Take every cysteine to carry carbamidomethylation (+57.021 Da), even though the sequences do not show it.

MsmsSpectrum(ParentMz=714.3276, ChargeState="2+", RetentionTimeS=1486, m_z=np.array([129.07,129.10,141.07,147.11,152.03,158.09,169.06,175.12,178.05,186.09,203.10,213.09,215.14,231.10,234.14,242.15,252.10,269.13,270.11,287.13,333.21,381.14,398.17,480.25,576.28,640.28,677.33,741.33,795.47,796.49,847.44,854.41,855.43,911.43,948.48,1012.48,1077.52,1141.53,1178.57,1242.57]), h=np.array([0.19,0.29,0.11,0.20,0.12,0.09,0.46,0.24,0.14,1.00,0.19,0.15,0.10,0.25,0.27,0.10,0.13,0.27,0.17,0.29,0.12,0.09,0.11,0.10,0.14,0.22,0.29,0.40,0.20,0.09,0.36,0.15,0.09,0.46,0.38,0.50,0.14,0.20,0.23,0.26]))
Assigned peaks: {"129.10": "y1-H2O", "147.11": "y1", "158.09": "a2", "169.06": "b2-NH3", "186.09": "b2", "203.10": "TE-CO internal", "213.09": "TE-H2O internal", "215.14": "LT internal", "231.10": "TE internal", "234.14": "y2", "269.13": "b3-H2O", "270.11": "b3-NH3", "287.13": "b3", "333.21": "y3", "398.17": "b4-H2O", "480.25": "y4", "576.28": "y5-CH4SO", "640.28": "y5", "677.33": "y6-CH4SO", "741.33": "y6", "847.44": "y8-CH4SO", "854.41": "y7", "911.43": "y8", "948.48": "y9-CH4SO", "1012.48": "y9", "1077.52": "y10-CH4SO", "1141.53": "y10", "1178.57": "y11-CH4SO", "1242.57": "y11"}
Call: GQTETGLTCM[Oxidation]VSK - 99%
Formula: C56H98N16O23S2
Calculated monoisotopic mass: 1426.6432 Da
Share of listed intensity explained: 84%
Cleavages seen: 11 of 12
Precursor neutral mass: 1426.641 Da
Residues the ladder does not order: G1-Q2

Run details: The material is from Homo sapiens. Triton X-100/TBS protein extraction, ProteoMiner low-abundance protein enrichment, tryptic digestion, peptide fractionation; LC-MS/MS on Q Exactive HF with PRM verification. Experimental condition: material: liver tissue; method: LC-MS/MS, Q Exactive HF. Fragmentation was carried out by HCD.